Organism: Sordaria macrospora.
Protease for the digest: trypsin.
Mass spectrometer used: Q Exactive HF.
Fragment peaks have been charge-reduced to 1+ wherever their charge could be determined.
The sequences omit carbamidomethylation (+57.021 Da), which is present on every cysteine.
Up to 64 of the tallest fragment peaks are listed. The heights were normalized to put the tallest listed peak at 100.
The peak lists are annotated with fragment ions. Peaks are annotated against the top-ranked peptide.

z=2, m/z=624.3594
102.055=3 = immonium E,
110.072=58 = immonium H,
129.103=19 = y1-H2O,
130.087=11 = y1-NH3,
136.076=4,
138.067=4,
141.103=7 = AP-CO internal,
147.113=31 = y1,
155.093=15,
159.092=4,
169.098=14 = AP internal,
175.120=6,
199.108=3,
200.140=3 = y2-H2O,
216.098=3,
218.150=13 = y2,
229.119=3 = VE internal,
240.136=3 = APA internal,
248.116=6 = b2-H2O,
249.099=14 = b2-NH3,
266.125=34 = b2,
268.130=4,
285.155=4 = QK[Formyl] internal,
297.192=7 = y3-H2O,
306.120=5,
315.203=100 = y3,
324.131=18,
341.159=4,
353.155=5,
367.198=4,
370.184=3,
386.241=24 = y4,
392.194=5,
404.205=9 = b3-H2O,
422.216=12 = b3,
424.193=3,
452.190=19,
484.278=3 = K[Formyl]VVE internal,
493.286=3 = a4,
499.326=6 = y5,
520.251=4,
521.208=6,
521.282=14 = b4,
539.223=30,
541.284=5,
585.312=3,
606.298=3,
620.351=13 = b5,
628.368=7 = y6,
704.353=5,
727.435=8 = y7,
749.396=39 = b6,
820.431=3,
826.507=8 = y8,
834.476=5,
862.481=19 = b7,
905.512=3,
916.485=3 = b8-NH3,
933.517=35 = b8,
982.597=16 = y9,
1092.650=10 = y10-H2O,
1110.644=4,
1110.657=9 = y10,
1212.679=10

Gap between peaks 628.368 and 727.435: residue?
Gap: 99.067 | Match: valine (V) | Residue mass: 99.068

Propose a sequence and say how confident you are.
HQK[Formyl]VVEIAPAK (confidence 0.90)

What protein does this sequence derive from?
Pyruvate carboxylase (SMACR_05967, A0A8S8ZUM7), residues 258 to 268.

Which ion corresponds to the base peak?
At m/z 315.203: y3, corresponding to the last 3 residues (PAK), charge 1+.

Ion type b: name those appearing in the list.
b2, b3, b4, b5, b6, b7 and b8.